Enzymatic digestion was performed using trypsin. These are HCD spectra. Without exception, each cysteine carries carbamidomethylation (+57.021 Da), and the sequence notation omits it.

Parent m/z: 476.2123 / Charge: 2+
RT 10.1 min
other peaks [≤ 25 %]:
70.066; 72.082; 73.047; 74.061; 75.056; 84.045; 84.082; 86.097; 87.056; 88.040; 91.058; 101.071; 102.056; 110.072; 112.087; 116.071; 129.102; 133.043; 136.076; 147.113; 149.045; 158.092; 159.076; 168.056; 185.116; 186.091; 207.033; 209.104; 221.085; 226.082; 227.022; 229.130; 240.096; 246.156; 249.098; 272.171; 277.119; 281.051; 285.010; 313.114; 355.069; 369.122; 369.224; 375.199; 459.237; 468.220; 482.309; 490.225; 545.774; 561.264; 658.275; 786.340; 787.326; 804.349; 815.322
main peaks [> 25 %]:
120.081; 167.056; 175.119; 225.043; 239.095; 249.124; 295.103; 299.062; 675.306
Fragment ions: imm E-H2O at 84.045 | imm N at 87.056 | imm D at 88.040 | imm E at 102.056 | imm R-NH3 at 112.087 | imm F at 120.081 | y1-NH3+ at 158.092 | y1+ at 175.119 | y2-NH3+ at 229.130 | y2+ at 246.156 | a2+ at 249.124 | b2+ at 277.119 | y3+ at 375.199 | y4+ at 490.225 | y5+ at 561.264 | y6-NH3+ at 658.275 | y6+ at 675.306 | y7-H2O+ at 786.340 | y7-NH3+ at 787.326 | y7+ at 804.349
Best hit: FENADEAR
Assignment confidence: secure, 99%
Alternative assignments: none found
Modifications: none | Molecular formula: C39H58N12O16 | Measured neutral mass: 950.410 Da